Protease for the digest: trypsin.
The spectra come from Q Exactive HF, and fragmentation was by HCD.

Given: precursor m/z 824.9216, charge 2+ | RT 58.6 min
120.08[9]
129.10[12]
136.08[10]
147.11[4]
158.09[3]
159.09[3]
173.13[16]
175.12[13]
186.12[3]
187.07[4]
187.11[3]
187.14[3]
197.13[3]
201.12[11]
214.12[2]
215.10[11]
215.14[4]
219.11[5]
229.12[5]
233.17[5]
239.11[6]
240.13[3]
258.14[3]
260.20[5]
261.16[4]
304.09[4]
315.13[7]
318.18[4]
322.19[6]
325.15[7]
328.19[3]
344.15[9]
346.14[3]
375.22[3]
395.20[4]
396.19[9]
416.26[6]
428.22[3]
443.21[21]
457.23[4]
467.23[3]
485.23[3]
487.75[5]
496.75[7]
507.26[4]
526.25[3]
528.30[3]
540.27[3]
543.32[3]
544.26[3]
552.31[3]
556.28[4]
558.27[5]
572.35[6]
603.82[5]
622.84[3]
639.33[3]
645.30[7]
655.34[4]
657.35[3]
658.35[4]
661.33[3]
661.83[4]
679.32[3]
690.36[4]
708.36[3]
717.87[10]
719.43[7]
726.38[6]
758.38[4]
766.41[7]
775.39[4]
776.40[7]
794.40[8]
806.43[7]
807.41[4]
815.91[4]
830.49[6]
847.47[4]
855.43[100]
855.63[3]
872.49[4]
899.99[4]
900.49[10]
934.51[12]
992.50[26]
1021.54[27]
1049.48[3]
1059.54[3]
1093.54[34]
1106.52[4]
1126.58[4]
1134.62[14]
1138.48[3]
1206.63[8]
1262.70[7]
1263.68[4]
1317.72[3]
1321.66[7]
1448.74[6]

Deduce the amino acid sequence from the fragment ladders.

The precursor's neutral mass is 1647.829 Da, given m/z 824.9216 and charge 2+.

y series | from C-terminus | start H2O + H+ (19.018):
y1 175.12: +156.10 = R
y3 395.20: +220.08 = possibly G + Y (order not shown)
y4 558.27: +163.07 = Y
y5 645.30: +87.03 = S
y6 758.38: +113.08 = L/I
y7 855.43: +97.05 = P
y8 992.50: +137.07 = H
y9 1093.54: +101.04 = T
y10 1206.63: +113.09 = L/I
y11 1321.66: +115.03 = D
Final y -> MH+: 327.18 = a gap that this step does not resolve

For the b series, read from the N-terminus and start from a proton (1.007):
b2 215.10: +214.09 = possibly D + V (order not shown)
b3 328.19: +113.09 = L/I
b4 443.21: +115.02 = D
b6 657.35: +214.14 = possibly L/I + T (order not shown)
b7 794.40: +137.05 = H

Result: (214.09 Da)LDLTHPLSY(220.08 Da)R, incomplete where a mass is shown. Any L could be I.

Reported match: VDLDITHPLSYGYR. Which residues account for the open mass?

214.09: VD, 214.095 by calculation
220.08: GY, 220.085 by calculation
Calculated mass 1647.826 Da; observed 1647.829 Da.

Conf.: very high, 99%
Ions assigned: imm Y at 136.08, y1-NH3 at 158.09, internal LS-CO at 173.13, y1 at 175.12, a2 at 187.11, internal IT-CO at 187.14, internal IT-H2O at 197.13, internal LS at 201.12, b2 at 215.10, internal IT at 215.14, internal DL at 229.12, internal TH at 239.11, b3 at 328.19, internal DLD at 344.15, y3 at 395.20, b4 at 443.21, internal DLDI at 457.23, internal DITH at 467.23, y8-H2O^2 at 487.75, y8^2 at 496.75, y4 at 558.27, y10^2 at 603.82, b6-H2O at 639.33, y5 at 645.30, b6 at 657.35, y11^2 at 661.33, y11^2 iso1 at 661.83, y12^2 at 717.87, y6 at 758.38, a7 at 766.41, y13^2 at 775.39, b7-H2O at 776.40, b7 at 794.40, prec-H2O^2 at 815.91, y7 at 855.43, y8 at 992.50, y9 at 1093.54, y10 at 1206.63, y11 at 1321.66